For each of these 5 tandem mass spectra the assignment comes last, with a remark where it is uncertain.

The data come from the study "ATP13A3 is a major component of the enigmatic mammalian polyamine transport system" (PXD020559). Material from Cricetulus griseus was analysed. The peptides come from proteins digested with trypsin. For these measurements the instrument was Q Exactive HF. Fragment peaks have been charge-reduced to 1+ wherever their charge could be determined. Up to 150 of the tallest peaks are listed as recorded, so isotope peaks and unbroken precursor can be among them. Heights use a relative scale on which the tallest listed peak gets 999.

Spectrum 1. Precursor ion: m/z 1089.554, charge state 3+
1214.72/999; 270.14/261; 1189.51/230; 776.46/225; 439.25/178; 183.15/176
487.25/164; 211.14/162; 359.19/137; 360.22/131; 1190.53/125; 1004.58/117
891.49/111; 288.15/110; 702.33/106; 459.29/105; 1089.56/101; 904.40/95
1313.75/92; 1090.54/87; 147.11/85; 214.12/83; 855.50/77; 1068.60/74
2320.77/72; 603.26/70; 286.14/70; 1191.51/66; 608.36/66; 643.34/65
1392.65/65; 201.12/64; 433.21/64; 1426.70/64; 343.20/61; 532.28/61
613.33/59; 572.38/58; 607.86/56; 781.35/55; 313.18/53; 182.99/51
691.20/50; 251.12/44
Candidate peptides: {"SSLAQPQMMVVSDVADM[Oxidation]FVPLLDGFLVNVK": 0.30, "SSLAQPQMM[Oxidation]VVSDVADMFVPLLDGFLVNVK": 0.30, "SSLAQPQM[Oxidation]MVVSDVADMFVPLLDGFLVNVK": 0.25}
Localization is not certain.
Ion assignments (best match): 147.11 y1 | 183.15 internal PL-CO | 201.12 internal SL | 211.14 internal PL | 214.12 internal VN | 270.14 b3-H2O | 286.14 internal DVA | 288.15 b3 | 343.20 y3-NH3 | 359.19 b4 | 360.22 y3 | 433.21 internal LDGF | 439.25 internal PLLD | 459.29 y4 | 487.25 b5 | 572.38 y5 | 607.86 y11++ | 608.36 y11++ M+1 | 643.34 internal PLLDGF | 776.46 y7 | 891.49 y8 | 1004.58 y9 | 1214.72 y11

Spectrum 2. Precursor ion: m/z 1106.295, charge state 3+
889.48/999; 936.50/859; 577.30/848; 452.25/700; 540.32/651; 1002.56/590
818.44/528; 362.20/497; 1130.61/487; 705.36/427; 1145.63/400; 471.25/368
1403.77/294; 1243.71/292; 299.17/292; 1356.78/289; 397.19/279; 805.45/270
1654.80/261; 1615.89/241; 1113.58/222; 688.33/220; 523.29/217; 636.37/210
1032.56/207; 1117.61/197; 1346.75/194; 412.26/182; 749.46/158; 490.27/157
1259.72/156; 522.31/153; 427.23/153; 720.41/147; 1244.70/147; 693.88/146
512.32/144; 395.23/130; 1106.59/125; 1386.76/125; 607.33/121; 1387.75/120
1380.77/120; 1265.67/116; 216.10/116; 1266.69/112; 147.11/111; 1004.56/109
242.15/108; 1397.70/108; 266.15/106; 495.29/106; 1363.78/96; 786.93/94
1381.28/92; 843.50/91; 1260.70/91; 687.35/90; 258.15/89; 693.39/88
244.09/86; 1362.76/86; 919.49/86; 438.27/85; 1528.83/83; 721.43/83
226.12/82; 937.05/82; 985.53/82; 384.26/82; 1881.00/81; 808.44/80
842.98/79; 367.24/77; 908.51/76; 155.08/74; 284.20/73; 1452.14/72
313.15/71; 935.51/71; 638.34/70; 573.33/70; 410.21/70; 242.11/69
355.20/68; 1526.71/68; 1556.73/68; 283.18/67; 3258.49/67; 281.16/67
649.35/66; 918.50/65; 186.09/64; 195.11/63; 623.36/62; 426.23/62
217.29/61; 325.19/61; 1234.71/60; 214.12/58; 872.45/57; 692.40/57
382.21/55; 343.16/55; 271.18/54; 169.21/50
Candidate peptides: no peptide assigned

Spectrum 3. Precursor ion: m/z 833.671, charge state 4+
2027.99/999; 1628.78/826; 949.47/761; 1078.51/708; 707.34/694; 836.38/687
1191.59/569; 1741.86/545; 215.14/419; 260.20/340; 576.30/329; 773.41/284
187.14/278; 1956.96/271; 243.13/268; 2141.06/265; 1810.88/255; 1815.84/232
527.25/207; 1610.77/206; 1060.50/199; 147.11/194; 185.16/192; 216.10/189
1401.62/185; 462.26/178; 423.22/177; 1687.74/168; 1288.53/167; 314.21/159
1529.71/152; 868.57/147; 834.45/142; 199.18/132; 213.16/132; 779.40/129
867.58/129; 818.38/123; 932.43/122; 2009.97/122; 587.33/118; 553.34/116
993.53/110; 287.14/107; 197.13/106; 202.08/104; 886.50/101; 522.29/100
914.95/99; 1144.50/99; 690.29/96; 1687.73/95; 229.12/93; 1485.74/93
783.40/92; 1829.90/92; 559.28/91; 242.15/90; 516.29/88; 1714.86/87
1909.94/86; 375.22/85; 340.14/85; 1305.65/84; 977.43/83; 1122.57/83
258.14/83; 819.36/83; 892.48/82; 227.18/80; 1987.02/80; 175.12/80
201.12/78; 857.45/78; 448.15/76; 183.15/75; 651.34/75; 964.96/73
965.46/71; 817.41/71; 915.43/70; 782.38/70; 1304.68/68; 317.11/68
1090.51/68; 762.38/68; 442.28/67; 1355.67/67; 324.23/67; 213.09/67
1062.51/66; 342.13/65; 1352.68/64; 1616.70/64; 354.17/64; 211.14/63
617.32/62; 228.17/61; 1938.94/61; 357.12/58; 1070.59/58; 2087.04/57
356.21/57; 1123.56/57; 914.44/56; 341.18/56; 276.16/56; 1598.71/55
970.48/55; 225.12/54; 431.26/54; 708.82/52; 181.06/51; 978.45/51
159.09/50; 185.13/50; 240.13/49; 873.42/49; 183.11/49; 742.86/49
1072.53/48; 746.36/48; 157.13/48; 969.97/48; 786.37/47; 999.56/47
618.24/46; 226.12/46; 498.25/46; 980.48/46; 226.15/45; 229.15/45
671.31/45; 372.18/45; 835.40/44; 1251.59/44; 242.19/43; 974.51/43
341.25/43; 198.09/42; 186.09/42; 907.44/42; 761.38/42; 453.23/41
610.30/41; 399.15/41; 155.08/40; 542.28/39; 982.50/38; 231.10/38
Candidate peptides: not identified

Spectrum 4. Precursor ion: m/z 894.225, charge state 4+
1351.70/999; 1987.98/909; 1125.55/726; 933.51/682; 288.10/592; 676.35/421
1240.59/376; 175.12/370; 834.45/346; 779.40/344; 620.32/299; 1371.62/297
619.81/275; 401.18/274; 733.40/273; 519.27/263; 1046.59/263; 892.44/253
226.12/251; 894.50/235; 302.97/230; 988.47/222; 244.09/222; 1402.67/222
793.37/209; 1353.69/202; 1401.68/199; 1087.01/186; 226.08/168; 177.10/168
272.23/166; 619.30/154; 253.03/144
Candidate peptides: unidentified

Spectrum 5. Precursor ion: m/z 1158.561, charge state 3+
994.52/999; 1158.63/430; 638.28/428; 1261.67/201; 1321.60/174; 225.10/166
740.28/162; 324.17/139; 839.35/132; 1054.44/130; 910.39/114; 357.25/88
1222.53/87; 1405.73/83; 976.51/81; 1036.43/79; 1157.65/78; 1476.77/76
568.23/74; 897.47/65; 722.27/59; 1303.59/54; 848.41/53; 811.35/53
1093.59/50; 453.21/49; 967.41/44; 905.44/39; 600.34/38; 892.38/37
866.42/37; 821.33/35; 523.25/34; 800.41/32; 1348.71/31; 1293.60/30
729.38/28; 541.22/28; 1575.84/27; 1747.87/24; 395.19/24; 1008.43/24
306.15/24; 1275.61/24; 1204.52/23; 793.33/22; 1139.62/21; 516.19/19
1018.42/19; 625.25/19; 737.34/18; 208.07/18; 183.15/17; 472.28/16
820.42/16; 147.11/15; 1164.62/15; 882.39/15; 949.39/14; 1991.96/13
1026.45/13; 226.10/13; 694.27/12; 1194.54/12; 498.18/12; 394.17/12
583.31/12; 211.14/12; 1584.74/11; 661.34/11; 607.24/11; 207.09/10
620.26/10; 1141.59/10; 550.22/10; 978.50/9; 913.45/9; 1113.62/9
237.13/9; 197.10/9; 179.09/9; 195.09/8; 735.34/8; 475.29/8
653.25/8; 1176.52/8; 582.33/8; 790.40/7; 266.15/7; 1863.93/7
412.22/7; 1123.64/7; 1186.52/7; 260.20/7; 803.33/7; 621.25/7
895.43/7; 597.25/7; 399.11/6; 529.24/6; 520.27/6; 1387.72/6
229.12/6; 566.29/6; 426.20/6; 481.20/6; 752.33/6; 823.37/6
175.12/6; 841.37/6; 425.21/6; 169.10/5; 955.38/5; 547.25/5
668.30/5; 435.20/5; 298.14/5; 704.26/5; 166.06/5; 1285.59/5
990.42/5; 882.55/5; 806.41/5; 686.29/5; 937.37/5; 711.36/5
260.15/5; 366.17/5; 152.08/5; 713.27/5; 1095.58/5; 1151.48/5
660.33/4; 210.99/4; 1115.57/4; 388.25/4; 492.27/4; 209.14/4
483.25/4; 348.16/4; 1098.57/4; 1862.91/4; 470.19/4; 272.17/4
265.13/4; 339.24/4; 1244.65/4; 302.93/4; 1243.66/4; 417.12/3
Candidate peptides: unidentified